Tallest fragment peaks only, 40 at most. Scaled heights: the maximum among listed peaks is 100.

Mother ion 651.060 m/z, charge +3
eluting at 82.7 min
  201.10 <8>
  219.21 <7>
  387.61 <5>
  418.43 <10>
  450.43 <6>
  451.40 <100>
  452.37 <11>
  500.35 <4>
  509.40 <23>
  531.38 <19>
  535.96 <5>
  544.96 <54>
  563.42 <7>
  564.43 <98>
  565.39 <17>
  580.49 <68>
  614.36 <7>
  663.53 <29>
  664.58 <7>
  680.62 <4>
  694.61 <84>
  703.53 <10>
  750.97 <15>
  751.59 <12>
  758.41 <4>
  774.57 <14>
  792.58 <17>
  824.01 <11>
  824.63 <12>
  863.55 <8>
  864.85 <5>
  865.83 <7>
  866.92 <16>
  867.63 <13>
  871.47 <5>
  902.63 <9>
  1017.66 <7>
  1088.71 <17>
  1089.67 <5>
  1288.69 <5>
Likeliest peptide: [+304.2054]-LLTAAQDAAEVLK[+304.2054] [99%]
Molecular formula: C73[13C]14H151N21[15N]2O26
Monoisotopic mass: 1950.1611 Da
Intensity explained: 84%
Bonds covered: 11 of 12
Precursor neutral mass: 1950.158 Da
Termini: one end was not made by the enzyme
Ion assignments: y1 (451.40), y2 (564.43), b11^2+ (694.61), b9^2+ (580.49), b8^2+ (544.96), y3 (663.53), b7^2+ (509.40), b2 (531.38), y4 (792.58), b8 (1088.71), y2 iso1 (565.39), b12^2+ (750.97), b5 (774.57), y1 iso1 (452.37), b1 (418.43), b4 (703.53), b6 (902.63), y5 (863.55), b7 (1017.66), y3 iso1 (664.58), b8 iso1 (1089.67), b10 (1288.69), b8-H2O^2+ (535.96), b7-H2O^2+ (500.35), y12-H2O^2+ (758.41)

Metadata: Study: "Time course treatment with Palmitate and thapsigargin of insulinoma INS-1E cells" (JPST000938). This one is from Rattus rattus. The sample: material: INS-1E insulinoma cells; strain: INS-1E. Proteins were subjected to digestion with trypsin. Instrument used: LTQ Orbitrap Velos. Fragmentation used: CID. Fragment m/z values are accurate only to about 0.5.